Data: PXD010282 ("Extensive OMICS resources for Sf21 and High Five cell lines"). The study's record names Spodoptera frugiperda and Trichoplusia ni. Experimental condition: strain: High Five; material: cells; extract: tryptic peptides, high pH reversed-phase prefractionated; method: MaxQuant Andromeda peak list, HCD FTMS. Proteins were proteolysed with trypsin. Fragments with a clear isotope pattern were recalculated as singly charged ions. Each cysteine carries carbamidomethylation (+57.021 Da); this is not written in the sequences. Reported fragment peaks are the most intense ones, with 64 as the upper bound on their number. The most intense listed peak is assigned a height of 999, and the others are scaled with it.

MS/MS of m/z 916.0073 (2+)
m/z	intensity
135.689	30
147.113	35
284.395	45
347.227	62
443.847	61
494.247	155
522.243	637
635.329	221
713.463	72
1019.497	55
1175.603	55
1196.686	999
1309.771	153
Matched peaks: 147.113 y1 +K, 347.227 y3 +SI, 713.463 y7, 1196.686 y12, 1309.771 y13 +I, 522.243 b5, 635.329 b6 +I, 1019.497 b10, 1175.603 b12 +VG, 494.247 a5
Peptide candidates:
- [+43.0058]-VNAGHIPATDVGPVISIK (very weak)